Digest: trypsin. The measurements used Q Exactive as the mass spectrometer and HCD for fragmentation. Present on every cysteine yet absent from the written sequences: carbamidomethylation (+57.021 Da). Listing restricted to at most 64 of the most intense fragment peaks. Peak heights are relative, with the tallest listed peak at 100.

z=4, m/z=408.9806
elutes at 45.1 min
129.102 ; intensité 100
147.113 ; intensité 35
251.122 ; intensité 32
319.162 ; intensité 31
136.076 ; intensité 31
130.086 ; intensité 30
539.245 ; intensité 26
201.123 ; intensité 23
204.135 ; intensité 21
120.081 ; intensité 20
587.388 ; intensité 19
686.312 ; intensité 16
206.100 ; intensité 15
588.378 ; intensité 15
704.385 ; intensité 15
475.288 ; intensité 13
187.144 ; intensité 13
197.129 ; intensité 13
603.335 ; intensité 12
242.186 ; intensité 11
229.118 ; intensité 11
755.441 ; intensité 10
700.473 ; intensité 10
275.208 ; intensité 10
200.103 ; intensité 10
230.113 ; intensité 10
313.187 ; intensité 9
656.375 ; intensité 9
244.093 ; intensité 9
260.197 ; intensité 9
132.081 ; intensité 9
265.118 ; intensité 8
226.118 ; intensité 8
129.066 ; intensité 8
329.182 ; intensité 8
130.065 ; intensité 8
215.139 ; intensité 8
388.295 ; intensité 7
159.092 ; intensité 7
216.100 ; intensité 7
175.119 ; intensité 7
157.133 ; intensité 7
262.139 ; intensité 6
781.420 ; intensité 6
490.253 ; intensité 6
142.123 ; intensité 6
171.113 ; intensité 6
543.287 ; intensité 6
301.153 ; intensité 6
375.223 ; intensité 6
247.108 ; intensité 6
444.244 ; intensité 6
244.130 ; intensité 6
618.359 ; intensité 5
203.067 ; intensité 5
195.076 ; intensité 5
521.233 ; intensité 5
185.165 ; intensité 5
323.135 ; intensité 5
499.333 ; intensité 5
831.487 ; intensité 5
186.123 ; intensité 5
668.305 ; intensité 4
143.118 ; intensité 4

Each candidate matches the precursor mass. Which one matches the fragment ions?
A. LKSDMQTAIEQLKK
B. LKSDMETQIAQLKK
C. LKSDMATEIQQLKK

Answer B: LKSDMETQIAQLKK. Matched b and y ions: 5 for A, 7 for B and 5 for C.

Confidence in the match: 99%
Peaks accounted for:
129.102,y1-H2O
130.086,y1-NH3
147.113,y1
242.186,b2
275.208,y2
388.295,y3
444.244,b4
587.388,y5
686.312,b6-H2O
700.473,y6